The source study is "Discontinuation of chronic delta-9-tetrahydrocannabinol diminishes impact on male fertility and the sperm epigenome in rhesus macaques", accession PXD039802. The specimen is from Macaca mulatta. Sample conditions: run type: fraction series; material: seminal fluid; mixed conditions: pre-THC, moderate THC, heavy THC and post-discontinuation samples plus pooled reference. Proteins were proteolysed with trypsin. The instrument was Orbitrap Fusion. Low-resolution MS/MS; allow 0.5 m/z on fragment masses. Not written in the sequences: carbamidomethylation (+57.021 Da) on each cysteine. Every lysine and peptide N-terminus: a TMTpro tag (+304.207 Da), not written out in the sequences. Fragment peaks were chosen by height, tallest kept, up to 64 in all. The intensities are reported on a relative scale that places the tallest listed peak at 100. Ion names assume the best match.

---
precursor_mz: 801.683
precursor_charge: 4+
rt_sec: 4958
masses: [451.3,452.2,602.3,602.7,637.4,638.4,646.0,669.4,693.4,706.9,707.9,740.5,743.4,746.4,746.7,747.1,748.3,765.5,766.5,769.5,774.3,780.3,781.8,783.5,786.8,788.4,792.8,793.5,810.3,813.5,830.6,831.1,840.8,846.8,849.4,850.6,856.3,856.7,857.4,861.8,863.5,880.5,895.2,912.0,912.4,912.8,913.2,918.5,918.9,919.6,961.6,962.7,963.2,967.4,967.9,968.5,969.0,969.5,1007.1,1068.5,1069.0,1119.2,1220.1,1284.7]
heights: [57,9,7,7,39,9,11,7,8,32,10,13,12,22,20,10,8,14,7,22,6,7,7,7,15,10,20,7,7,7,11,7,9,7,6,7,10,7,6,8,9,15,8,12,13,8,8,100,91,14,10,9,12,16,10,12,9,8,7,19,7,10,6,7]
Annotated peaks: y1 (451.3), y2 (637.4), y3 (765.5), y4 (880.5), y5 (967.4), y6 (1068.5), b8^2 (743.4), b10^2 (830.6), b11^2 (912.4), b15^2 (1119.2), y4-NH3 (863.5), y1 13C (452.2), y2 13C (638.4), y3 13C (766.5)
Matches:
1. QSNNKYAASSYLSLTSDQWK, 99%
Mods: only the fixed ones; Explained intensity: 26%; Backbone bonds with an ion: 9 of 19; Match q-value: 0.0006; Precursor neutral mass: 3202.703 Da; Residues whose order the peaks leave open: Q1-A8, L12-L14